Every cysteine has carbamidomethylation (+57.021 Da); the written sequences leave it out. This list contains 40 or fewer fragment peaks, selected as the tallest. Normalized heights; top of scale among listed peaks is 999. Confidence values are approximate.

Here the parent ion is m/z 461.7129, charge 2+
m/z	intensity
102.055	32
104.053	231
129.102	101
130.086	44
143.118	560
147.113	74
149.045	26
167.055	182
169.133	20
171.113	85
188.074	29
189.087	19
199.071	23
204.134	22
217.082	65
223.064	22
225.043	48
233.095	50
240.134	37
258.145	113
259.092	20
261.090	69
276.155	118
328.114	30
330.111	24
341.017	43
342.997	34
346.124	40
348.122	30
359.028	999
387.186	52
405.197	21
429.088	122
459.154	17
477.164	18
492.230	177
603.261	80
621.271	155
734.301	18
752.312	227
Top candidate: GLMESEEK (prob. 0.99)
Modifications: none
Elemental formula: C37H63N9O16S
Calculated monoisotopic mass: 921.4113 Da
Precursor mass error: -0.1 ppm
Share of listed intensity explained: 61%
Bond coverage: 6 of 7
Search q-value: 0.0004
Stretches of unproven order: G1-L2
Assignments: 102.06 is immonium E, 104.05 is immonium M, 129.10 is y1-18, 130.09 is y1-17, 143.12 is a2, 147.11 is y1, 171.11 is b2, 189.09 is internal ES-28, 199.07 is internal ES-18, 217.08 is internal ES, 233.10 is internal ME-28, 258.15 is y2-18, 259.09 is internal EE, 261.09 is internal ME, 276.16 is y2, 328.11 is internal ESE-18, 330.11 is internal MES-18, 346.12 is internal ESE, 348.12 is internal MES, 387.19 is y3-18, 405.20 is y3, 477.16 is internal MESE, 492.23 is y4, 603.26 is y5-18, 621.27 is y5, 734.30 is y6-18, 752.31 is y6

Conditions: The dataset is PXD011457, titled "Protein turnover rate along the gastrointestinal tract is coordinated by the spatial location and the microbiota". The material is from Mus musculus. Digestion was done with trypsin. The spectra were recorded with HCD fragmentation.